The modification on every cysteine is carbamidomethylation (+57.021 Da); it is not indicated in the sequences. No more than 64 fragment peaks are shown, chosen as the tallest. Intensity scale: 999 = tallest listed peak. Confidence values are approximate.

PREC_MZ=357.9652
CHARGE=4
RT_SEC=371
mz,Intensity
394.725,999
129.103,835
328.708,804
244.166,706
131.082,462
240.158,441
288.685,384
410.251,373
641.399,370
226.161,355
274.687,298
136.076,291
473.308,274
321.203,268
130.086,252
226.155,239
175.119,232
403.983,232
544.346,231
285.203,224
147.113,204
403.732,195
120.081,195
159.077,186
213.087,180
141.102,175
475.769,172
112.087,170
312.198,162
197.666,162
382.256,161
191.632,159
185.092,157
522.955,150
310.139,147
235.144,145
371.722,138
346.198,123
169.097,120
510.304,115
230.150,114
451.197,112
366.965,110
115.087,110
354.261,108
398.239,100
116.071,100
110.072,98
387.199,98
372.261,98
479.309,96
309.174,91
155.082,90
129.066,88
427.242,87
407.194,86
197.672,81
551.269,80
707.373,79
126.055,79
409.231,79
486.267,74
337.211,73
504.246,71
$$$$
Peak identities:
mz,ion
147.11,y1 +K
244.17,y2 +P
372.26,y3 +K
473.31,y4 +T
544.35,y5 +A
641.40,y6 +P
321.20,y6^2
427.24,y8^2 +PD
475.77,y9^2 +P
285.20,b2 +RK
382.26,b3 +P
191.63,b3^2
479.31,b4 +P
240.16,b4^2
288.69,b5^2 +P
337.21,b6^2 +P
394.73,b7^2 +D
129.10,y1-H2O
130.09,y1-NH3
226.16,y2-H2O
312.20,y6-H2O^2
354.26,a3
310.14,int PPD
398.24,int PATK
407.19,int PPPD
504.25,int PPPPD
112.09,imm R-NH3
Peptide: RKPPPPDPATKPK
How sure: high, 99%
Other candidates: none
PTMs: none | Molecular formula: C65H109N19O17 | Precursor mass error: +4.8 ppm | Cleavages seen: 11 of 12 | Source protein: Scavenger receptor class F member 2 (SCARF2, Q96GP6) | Protein positions: 657-669 | Measured neutral mass: 1427.832 Da

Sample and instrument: Sample organism: Homo sapiens. The sample: strain: HEK293; material: cells; fraction: 12. Digest: trypsin. The peptide ions were fragmented by HCD.